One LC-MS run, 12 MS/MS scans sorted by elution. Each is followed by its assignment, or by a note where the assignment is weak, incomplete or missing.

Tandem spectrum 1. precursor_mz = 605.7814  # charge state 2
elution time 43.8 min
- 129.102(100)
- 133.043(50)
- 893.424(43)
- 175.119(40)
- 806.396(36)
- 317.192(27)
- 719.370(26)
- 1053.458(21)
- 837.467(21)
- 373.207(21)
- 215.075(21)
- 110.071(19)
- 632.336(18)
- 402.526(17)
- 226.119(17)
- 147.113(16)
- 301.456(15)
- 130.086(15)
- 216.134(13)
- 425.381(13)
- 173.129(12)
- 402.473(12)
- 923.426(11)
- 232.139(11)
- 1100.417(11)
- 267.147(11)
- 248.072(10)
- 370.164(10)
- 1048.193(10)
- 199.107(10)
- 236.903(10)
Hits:
  GVC[+57.0215]SSSSLDAAR with an M+1 precursor 99%
Chemical formula: C46H80N16O20S; Theoretical neutral mass: 1208.5456 Da; Share of listed intensity explained: 54%; Cleavages seen: 7 of 11; Measured neutral mass: 1209.548 Da (M+1 peak)
Fragment ions:
mz,ion
175.119,y1
317.192,y3
632.336,y6
719.370,y7
806.396,y8
893.424,y9
1053.458,y10
129.102,a2
133.043,imm. C(cam)

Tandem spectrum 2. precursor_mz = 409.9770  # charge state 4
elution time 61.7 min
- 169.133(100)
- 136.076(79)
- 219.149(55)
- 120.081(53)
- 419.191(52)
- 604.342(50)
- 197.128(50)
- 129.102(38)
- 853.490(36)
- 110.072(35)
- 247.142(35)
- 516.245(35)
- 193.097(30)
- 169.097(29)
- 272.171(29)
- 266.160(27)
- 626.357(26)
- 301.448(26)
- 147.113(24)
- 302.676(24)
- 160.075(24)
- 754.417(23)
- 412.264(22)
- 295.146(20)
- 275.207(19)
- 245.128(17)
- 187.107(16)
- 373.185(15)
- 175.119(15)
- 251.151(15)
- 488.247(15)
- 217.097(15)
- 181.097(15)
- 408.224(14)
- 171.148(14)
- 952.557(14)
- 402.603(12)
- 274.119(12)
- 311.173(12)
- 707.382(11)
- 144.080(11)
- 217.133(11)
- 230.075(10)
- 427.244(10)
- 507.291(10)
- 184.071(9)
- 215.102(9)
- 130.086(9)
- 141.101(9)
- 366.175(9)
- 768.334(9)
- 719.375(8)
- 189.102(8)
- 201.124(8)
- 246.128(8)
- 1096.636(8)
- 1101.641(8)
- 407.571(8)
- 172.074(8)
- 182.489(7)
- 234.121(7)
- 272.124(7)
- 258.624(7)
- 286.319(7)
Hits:
  FVGDPAPVVNDIHKK with an M+1 precursor 99%
Chemical formula: C75H118N20O21; Theoretical neutral mass: 1634.8780 Da; Share of listed intensity explained: 36%; Cleavages seen: 9 of 14; Measured neutral mass: 1635.879 Da (M+1 peak)
Fragment ions:
mz,ion
147.113,y1
275.207,y2
412.264,y3
754.417,y6
853.490,y7
427.244,y7 2+
952.557,y8
247.142,b2
419.191,b4
516.245,b5
129.102,y1-H2O
130.086,y1-NH3
219.149,a2
488.247,a5
272.124,int VGD
366.175,int DIH
110.072,imm. H
120.081,imm. F

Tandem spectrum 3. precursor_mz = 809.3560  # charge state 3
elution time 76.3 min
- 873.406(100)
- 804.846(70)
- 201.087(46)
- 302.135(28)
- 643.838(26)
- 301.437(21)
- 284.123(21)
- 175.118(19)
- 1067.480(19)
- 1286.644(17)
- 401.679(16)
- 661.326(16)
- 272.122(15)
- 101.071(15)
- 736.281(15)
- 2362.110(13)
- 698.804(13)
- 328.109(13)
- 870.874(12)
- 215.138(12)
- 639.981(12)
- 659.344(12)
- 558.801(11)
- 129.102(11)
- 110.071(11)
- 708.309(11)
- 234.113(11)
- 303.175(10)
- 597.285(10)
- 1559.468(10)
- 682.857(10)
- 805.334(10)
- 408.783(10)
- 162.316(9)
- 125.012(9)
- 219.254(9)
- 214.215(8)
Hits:
  AETLAEAMPDDVDGHPDTQEQR with an M+1 precursor 90%
Chemical formula: C98H153N29O41S; Theoretical neutral mass: 2424.0499 Da; Share of listed intensity explained: 59%; Cleavages seen: 9 of 21; Measured neutral mass: 2425.046 Da (M+1 peak)
Fragment ions:
mz,ion
175.118,y1
303.175,y2
661.326,y5
873.406,y7
1067.480,y9
698.804,y12 2+
804.846,y14 2+
201.087,b2
302.135,b3
284.123,b3-H2O
597.285,b6-H2O
215.138,int TL
272.122,int AEA
101.071,imm. Q
110.071,imm. H

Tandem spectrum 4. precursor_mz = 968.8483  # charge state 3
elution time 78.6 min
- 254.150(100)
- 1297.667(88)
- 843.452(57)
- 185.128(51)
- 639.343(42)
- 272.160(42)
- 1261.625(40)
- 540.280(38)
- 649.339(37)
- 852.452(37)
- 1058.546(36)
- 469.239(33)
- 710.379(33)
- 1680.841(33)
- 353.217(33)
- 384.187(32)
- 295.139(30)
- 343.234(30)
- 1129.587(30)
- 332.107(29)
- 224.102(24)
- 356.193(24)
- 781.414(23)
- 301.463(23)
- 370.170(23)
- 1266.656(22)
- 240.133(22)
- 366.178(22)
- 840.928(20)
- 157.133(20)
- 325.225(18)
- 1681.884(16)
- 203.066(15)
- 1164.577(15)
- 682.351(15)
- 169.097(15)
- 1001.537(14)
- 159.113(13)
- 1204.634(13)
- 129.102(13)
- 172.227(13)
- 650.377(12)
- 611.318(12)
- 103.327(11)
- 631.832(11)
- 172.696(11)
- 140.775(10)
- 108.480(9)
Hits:
  LASVPSGGAVAVAAAPGSAAPAAGSAPAAAEEKK with an M+2 precursor 90%
Chemical formula: C125H208N36O43; Theoretical neutral mass: 2901.5196 Da; Share of listed intensity explained: 55%; Cleavages seen: 9 of 33; Measured neutral mass: 2903.523 Da (M+2 peak)
Fragment ions:
mz,ion
843.452,y8
1001.537,y10
1058.546,y11
1129.587,y12
1297.667,y14
649.339,y14 2+
1680.841,y19
840.928,y19 2+
1266.656,y30 2+
185.128,b2
272.160,b3
129.102,y1-H2O
254.150,b3-H2O
353.217,b4-H2O
157.133,a2
169.097,int AP
240.133,int AAP
370.170,int PSGGA
384.187,int PGSAA
469.239,int PSGGAV

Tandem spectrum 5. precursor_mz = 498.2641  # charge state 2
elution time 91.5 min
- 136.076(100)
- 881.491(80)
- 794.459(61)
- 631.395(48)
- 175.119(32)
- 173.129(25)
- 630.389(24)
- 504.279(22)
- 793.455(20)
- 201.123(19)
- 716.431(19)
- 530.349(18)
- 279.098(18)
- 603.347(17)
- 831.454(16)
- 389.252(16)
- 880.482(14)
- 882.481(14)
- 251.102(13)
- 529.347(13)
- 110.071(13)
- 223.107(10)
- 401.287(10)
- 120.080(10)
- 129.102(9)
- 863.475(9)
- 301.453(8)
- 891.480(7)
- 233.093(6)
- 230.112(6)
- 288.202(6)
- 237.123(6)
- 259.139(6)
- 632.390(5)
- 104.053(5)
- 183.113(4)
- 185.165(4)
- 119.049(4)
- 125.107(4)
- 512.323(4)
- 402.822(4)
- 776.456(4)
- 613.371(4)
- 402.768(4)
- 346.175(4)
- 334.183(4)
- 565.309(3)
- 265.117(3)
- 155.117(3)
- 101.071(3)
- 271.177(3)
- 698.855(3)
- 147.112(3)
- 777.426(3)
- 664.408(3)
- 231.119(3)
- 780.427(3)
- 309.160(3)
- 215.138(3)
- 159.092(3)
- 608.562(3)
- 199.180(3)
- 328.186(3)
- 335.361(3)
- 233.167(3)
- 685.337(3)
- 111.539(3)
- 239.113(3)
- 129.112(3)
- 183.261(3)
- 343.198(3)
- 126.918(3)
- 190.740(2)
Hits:
  YDLVDITR with an M+1 precursor 99%
Chemical formula: C44H71N11O15; Theoretical neutral mass: 993.5131 Da; Share of listed intensity explained: 31%; Cleavages seen: 6 of 7; Measured neutral mass: 994.514 Da (M+1 peak)
Fragment ions:
mz,ion
175.119,y1
389.252,y3
504.279,y4
603.347,y5
716.431,y6
831.454,y7
279.098,b2
259.139,y2-NH3
251.102,a2
328.186,int DLV
136.076,imm. Y

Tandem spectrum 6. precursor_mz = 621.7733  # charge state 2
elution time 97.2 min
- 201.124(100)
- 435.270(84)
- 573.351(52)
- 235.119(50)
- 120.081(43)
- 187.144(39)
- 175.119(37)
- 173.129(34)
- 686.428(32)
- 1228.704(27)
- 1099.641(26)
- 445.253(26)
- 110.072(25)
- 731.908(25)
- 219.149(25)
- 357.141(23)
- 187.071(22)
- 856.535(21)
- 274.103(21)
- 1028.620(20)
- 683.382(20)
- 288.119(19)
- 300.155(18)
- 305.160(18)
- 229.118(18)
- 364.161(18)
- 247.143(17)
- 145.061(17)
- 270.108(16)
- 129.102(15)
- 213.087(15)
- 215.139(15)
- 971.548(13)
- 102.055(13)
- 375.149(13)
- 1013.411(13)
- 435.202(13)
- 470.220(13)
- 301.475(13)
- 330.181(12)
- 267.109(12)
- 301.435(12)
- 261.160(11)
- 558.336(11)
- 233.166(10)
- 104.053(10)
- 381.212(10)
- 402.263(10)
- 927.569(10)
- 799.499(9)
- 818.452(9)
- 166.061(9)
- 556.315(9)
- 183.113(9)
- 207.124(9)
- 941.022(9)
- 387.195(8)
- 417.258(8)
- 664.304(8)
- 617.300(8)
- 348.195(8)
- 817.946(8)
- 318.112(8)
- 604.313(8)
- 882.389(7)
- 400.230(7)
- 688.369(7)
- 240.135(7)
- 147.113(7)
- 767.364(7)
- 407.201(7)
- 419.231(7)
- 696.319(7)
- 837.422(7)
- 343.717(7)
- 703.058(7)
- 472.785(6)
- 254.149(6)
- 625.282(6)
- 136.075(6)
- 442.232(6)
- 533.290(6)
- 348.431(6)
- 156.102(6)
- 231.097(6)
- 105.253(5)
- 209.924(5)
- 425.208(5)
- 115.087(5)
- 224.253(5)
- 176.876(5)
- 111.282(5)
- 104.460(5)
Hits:
  DIMDAAEDYAK with an M+1 precursor 90%
Chemical formula: C52H80N12O21S; Theoretical neutral mass: 1240.5282 Da; Share of listed intensity explained: 15%; Cleavages seen: 7 of 10; Measured neutral mass: 1241.532 Da (M+1 peak)
Fragment ions:
mz,ion
147.113,y1
381.212,y3
625.282,y5
696.319,y6
767.364,y7
882.389,y8
1013.411,y9
229.118,b2
129.102,y1-H2O
201.124,a2
102.055,imm. E
104.053,imm. M
136.075,imm. Y

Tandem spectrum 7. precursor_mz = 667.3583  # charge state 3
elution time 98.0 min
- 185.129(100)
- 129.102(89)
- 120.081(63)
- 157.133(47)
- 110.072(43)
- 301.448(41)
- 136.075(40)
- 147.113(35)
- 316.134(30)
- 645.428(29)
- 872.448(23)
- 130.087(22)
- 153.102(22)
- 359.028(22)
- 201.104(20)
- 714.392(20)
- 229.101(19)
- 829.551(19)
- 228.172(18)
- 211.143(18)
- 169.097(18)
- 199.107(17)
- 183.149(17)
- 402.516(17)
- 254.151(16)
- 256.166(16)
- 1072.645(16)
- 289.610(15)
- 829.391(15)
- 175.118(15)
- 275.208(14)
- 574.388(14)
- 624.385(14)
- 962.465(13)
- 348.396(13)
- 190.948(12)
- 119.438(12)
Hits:
  IAAPMSPEENEAIASIVKK with an M+2 precursor 99%
Chemical formula: C87H148N22O29S; Theoretical neutral mass: 1997.0503 Da; Share of listed intensity explained: 48%; Cleavages seen: 9 of 18; Measured neutral mass: 1999.053 Da (M+2 peak)
Fragment ions:
mz,ion
147.113,y1
275.208,y2
574.388,y5
645.428,y6
829.551,y8
1072.645,y10
714.392,y13 2+
185.129,b2
256.166,b3
129.102,y1-H2O
130.087,y1-NH3
157.133,a2
228.172,a3
316.134,int PMS

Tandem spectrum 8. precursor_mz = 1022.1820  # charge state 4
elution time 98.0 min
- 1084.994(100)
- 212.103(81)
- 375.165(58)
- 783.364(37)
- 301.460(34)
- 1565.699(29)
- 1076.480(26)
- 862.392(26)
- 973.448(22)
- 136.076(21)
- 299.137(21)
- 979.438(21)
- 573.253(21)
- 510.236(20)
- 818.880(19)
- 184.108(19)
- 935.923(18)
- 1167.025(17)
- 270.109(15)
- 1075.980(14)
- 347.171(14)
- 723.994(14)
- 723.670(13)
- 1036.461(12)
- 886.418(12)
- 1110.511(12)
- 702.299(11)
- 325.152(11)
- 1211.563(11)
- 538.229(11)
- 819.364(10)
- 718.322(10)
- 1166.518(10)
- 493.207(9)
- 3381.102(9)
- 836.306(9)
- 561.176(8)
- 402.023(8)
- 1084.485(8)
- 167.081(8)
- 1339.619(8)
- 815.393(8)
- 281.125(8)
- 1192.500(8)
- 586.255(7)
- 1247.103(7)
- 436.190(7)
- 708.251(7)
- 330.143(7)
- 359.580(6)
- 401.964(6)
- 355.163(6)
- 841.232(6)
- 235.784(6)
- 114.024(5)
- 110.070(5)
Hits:
  DGPMC[+57.0215]FQDNQGGAPNYYPNSFSAPEQTHSALEHC[+57.0215]TR with an M+2 precursor 80%
  DGPMC[+57.0215]FQDN[+0.9840]QGGAPNYYPNSFSAPEQTHSALEHC[+57.0215]TR with an M+1 precursor 10%
  DGPMC[+57.0215]FQDNQGGAPN[+0.9840]YYPNSFSAPEQTHSALEHC[+57.0215]TR with an M+1 precursor 5%
A deamidated peptide is hard to tell from a heavier isotope of the unmodified one.
Measured neutral mass: 4084.699 Da (M+2 peak)
Fragment ions, assuming the first:
mz,ion
436.190,y3
573.253,y4
702.299,y5
815.393,y6
886.418,y7
973.448,y8
325.152,y8 3+
1110.511,y9
1211.563,y10
1339.619,y11
1565.699,y13
783.364,y13 2+
818.880,y14 2+
862.392,y15 2+
935.923,y16 2+
979.438,y17 2+
1036.461,y18 2+
1084.994,y19 2+
723.670,y19 3+
1166.518,y20 2+
270.109,b3
561.176,b5
708.251,b6
836.306,b7
1075.980,y19-H2O 2+
1076.480,y19-NH3 2+
184.108,int PN-CO
212.103,int PN
281.125,int PNS-H2O
299.137,int PNS
355.163,int PEQ
375.165,int PNY
538.229,int PNYY
110.070,imm. H
136.076,imm. Y
1167.025,y20 2+ 13C

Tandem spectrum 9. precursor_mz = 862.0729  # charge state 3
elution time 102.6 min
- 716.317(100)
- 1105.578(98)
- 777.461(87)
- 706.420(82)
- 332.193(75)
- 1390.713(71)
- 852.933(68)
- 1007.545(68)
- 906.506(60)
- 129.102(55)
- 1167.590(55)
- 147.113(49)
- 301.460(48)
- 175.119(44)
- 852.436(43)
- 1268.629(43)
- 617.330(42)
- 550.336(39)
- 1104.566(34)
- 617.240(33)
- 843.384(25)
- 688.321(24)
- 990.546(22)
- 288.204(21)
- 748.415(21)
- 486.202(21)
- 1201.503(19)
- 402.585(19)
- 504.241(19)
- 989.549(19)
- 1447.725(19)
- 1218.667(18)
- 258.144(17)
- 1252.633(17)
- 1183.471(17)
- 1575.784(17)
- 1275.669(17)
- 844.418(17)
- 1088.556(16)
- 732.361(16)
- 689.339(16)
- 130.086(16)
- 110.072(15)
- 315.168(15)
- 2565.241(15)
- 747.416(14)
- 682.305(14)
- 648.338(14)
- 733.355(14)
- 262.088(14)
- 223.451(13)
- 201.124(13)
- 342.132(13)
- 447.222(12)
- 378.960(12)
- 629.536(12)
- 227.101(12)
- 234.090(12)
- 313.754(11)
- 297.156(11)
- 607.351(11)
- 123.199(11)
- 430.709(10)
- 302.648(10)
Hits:
  YNAHMVPEDGSLTC[+57.0215]TEAGVYVLR with an M+2 precursor 99%
Chemical formula: C111H172N30O37S2; Theoretical neutral mass: 2581.1941 Da; Share of listed intensity explained: 42%; Cleavages seen: 13 of 22; Protein: SEC14 like lipid binding 3 (SEC14L3, A0A286ZQ63); Position in protein: 342-364; Measured neutral mass: 2583.197 Da (M+2 peak)
Fragment ions:
mz,ion
175.119,y1
288.204,y2
550.336,y4
706.420,y6
777.461,y7
906.506,y8
1007.545,y9
1167.590,y10
1268.629,y11
486.202,b4
617.240,b5
716.317,b6
1201.503,b11
989.549,y9-H2O
1183.471,b11-H2O
688.321,a6
258.144,int GSL
342.132,int PED
110.072,imm. H
990.546,y9-H2O 13C

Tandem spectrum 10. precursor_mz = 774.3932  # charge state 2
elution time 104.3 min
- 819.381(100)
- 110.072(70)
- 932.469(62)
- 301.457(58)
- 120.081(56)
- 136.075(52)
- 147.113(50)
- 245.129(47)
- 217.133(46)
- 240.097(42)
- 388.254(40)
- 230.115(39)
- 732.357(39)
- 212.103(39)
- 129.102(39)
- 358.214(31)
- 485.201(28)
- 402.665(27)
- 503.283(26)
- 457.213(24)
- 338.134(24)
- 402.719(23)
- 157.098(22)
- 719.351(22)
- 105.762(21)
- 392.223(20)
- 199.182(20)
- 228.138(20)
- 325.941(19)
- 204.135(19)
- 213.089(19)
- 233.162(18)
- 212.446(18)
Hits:
  QEPFLLSGGDDGALK with an M+1 precursor 90%
Chemical formula: C68H107N17O24; Theoretical neutral mass: 1545.7675 Da; Share of listed intensity explained: 57%; Cleavages seen: 6 of 14; Protein: Glutamate-rich WD repeat-containing protein 1 (GRWD1, A0A4X1W1X1); Position in protein: 318-332; Measured neutral mass: 1546.772 Da (M+1 peak)
Fragment ions:
mz,ion
147.113,y1
388.254,y4
503.283,y5
732.357,y8
819.381,y9
932.469,y10
129.102,y1-H2O
240.097,b2-H2O
338.134,b3-NH3
485.201,b4-NH3
230.115,a2
217.133,int PF-CO
245.129,int PF
358.214,int PFL
120.081,imm. F

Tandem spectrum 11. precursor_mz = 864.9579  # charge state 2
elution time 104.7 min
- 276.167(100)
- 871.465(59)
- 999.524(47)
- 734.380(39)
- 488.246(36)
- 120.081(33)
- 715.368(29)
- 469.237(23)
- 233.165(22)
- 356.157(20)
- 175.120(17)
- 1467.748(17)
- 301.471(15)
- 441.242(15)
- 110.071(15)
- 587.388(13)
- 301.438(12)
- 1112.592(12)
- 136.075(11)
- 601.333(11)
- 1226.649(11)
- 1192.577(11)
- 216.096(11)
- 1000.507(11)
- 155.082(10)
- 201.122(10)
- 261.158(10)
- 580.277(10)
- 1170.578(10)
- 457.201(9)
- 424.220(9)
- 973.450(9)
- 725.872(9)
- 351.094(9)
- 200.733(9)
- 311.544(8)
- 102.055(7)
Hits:
  IFPGSNIQGVNLPDTR with an M+1 precursor 99%
Chemical formula: C76H122N22O24; Theoretical neutral mass: 1726.9002 Da; Share of listed intensity explained: 71%; Cleavages seen: 10 of 15; Measured neutral mass: 1727.901 Da (M+1 peak)
Fragment ions:
mz,ion
175.120,y1
276.167,y2
488.246,y4
601.333,y5
715.368,y6
871.465,y8
999.524,y9
1112.592,y10
1226.649,y11
1467.748,y14
734.380,y14 2+
261.158,b2
725.872,y14-NH3 2+
233.165,a2
155.082,int PG
356.157,int PGSN
469.237,int PGSNI
120.081,imm. F

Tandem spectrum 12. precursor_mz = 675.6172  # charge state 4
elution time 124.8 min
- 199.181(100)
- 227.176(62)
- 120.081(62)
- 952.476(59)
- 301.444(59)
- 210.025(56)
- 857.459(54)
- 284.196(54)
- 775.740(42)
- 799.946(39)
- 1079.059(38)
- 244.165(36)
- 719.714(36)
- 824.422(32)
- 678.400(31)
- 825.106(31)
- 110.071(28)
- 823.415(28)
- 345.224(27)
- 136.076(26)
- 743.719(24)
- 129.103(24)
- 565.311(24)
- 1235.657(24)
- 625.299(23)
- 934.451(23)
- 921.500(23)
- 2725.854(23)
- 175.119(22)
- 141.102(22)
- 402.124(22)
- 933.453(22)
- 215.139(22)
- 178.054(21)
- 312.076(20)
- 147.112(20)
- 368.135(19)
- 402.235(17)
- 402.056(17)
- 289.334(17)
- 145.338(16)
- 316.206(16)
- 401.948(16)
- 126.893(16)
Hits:
  IIFPAAEDKDQDLITIIGREDAVR with an M+1 precursor 90%
Chemical formula: C119H196N32O39; Theoretical neutral mass: 2697.4337 Da; Share of listed intensity explained: 44%; Cleavages seen: 9 of 23; Protein: Vigilin (HDLBP, A0A0B8S073); Position in protein: 761-784; Measured neutral mass: 2698.440 Da (M+1 peak)
Fragment ions:
mz,ion
175.119,y1
345.224,y3
678.400,y12 2+
799.946,y14 2+
857.459,y15 2+
921.500,y16 2+
1079.059,y19 2+
719.714,y19 3+
775.740,y21 3+
227.176,b2
199.181,a2
215.139,int IT
284.196,int IIG
120.081,imm. F

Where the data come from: The sample under study is from Sus scrofa domesticus. Cleavage enzyme: trypsin. Data were collected with HCD fragmentation on Q Exactive HF.